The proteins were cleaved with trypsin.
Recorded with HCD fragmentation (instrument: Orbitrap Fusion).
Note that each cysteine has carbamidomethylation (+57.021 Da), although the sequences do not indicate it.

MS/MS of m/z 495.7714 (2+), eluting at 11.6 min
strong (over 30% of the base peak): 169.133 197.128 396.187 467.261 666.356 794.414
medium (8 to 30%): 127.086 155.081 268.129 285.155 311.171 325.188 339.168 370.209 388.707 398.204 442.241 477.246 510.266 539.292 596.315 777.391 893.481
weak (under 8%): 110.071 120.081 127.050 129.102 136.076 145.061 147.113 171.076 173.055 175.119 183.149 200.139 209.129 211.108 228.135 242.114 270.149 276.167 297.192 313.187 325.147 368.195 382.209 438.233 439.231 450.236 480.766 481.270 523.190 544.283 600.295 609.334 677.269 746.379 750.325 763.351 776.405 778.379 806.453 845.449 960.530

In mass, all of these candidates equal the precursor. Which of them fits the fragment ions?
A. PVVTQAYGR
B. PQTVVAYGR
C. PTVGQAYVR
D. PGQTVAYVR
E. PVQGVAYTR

Answer: E, PVQGVAYTR.

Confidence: 0.99
Identified fragments:
y7 794.41
a2 169.13
y6 666.36
b2 197.13
y8 893.48
y7-NH3 777.39
y4 510.27
b3 325.19
y7-H2O++ 388.71
internal VQG 285.16
y5 609.33
b4 382.21
internal VQ 228.14
y3 439.23
y1 175.12
b5 481.27
imm Y 136.08
a3 297.19
internal VQ-CO 200.14
y2 276.17
y7-H2O 776.41